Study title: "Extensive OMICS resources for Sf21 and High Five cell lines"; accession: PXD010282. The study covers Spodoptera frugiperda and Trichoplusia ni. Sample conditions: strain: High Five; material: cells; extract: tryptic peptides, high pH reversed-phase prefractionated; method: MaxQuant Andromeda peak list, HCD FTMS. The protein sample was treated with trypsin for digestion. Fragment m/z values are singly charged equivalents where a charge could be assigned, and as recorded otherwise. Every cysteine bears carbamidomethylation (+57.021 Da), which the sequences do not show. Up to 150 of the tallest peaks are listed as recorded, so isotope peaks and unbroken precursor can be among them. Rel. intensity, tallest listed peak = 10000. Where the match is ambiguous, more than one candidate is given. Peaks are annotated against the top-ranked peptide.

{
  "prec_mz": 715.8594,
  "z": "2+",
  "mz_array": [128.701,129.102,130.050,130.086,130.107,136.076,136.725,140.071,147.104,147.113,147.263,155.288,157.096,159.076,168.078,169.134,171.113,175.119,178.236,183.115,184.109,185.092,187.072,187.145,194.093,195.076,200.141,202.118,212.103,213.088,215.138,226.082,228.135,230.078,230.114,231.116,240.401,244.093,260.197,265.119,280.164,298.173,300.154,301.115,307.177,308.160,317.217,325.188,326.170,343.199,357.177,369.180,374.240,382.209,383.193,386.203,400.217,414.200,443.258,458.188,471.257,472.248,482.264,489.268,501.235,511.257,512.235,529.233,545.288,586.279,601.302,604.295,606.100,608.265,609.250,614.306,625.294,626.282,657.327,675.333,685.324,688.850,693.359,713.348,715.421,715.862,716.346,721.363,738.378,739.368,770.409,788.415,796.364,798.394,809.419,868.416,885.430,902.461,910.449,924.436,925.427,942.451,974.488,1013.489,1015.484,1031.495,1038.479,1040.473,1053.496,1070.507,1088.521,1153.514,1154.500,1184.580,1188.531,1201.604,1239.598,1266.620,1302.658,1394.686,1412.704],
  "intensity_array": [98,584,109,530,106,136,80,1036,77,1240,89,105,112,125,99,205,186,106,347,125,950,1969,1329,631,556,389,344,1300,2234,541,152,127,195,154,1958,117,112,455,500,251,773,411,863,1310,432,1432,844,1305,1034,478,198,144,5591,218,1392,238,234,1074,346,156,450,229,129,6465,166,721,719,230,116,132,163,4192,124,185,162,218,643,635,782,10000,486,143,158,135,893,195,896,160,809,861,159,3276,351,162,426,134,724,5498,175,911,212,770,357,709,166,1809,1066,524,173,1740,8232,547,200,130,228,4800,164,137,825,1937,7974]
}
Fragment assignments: 675.333: y6 | 902.461: y8 | 1201.604: y11 | 212.103: b2-H2O | 230.114: b2 | 1031.495: y9 | 383.193: b4-NH3 | 202.118: a2 | 147.113: y1 | 300.154: int. AVE | 739.368: b7-NH3 | 1302.658: y12 | 738.378: b7-H2O | 657.327: y6-H2O | 885.430: b8 | 511.257: b5-H2O | 512.235: b5-NH3 | 1013.489: b9 | 129.102: y1-H2O | 213.088: b2-NH3 | 130.086: y1-NH3 | 400.217: b4 | 382.209: b4-H2O | 357.177: int. EVQ | 715.862: parent(2+) | 601.302: y11(2+) | 1266.620: b12-H2O | 868.416: b8-NH3 | 1184.580: y11-NH3 | 231.116: b2 13C | 130.107: y1-H2O 13C
Peptide: QTAVEVQEQPSSK, medium